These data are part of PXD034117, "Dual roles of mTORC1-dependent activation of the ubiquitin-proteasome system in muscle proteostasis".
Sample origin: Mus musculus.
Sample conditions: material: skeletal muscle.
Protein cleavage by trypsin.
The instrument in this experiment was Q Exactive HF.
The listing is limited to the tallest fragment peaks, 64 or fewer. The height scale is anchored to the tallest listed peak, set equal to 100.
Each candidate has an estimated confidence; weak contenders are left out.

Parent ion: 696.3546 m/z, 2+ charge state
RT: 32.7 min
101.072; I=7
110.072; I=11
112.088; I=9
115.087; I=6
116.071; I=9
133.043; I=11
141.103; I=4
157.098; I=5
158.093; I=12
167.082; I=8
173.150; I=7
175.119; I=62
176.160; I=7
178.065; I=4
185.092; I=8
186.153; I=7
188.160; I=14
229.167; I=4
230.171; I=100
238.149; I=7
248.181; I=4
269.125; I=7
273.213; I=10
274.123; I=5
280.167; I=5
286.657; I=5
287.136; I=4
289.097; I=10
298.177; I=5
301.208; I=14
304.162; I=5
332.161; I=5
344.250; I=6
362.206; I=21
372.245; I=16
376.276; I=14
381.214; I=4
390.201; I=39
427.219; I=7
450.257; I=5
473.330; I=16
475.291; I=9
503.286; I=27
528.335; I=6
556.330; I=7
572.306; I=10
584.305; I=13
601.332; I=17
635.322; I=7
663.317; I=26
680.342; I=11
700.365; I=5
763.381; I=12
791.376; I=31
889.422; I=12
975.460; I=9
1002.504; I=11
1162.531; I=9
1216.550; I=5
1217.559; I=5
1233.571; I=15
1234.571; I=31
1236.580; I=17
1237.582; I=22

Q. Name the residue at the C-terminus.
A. The residue is arginine (R).

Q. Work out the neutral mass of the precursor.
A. That works out to 1390.695 Da: (m/z − 1.00728) × 2.

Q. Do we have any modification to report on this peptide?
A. Yes. The peptide carries the following: a TMT 6/10/11-plex tag on the N-terminus, carbamidomethylation on C1 and carbamidomethylation on C3.

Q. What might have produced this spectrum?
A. {"[+229.1629]-C[+57.0215]IC[+57.0215]QPSLER": "very strong"}

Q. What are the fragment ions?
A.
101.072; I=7 immonium Q
110.072; I=11 unknown
112.088; I=9 immonium R-NH3
115.087; I=6 unknown
116.071; I=9 unknown
133.043; I=11 immonium C(cam)
141.103; I=4 unknown
157.098; I=5 unknown
158.093; I=12 y1-NH3
167.082; I=8 unknown
173.150; I=7 unknown
175.119; I=62 y1
176.160; I=7 unknown
178.065; I=4 unknown
185.092; I=8 unknown
186.153; I=7 unknown
188.160; I=14 unknown
229.167; I=4 unknown
230.171; I=100 tag ion
238.149; I=7 unknown
248.181; I=4 unknown
269.125; I=7 unknown
273.213; I=10 unknown
274.123; I=5 unknown
280.167; I=5 internal PSL-H2O
286.657; I=5 unknown
287.136; I=4 y2-NH3
289.097; I=10 unknown
298.177; I=5 internal PSL
301.208; I=14 unknown
304.162; I=5 y2
332.161; I=5 unknown
344.250; I=6 unknown
362.206; I=21 a1
372.245; I=16 unknown
376.276; I=14 unknown
381.214; I=4 unknown
390.201; I=39 b1
427.219; I=7 internal PSLE
450.257; I=5 unknown
473.330; I=16 unknown
475.291; I=9 a2
503.286; I=27 b2
528.335; I=6 unknown
556.330; I=7 unknown
572.306; I=10 unknown
584.305; I=13 y5-NH3
601.332; I=17 y5
635.322; I=7 a3
663.317; I=26 b3
680.342; I=11 unknown
700.365; I=5 unknown
763.381; I=12 a4
791.376; I=31 b4
889.422; I=12 y7
975.460; I=9 b6
1002.504; I=11 y8
1162.531; I=9 unknown
1216.550; I=5 unknown
1217.559; I=5 unknown
1233.571; I=15 unknown
1234.571; I=31 unknown
1236.580; I=17 unknown
1237.582; I=22 unknown

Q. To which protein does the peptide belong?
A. Dysferlin (Dysf, Q9ESD7), residues 1253 to 1261.

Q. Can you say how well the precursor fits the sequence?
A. A theoretical m/z of 696.3523 puts the error at +3.3 ppm.

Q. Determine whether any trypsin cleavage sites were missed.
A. No site was missed.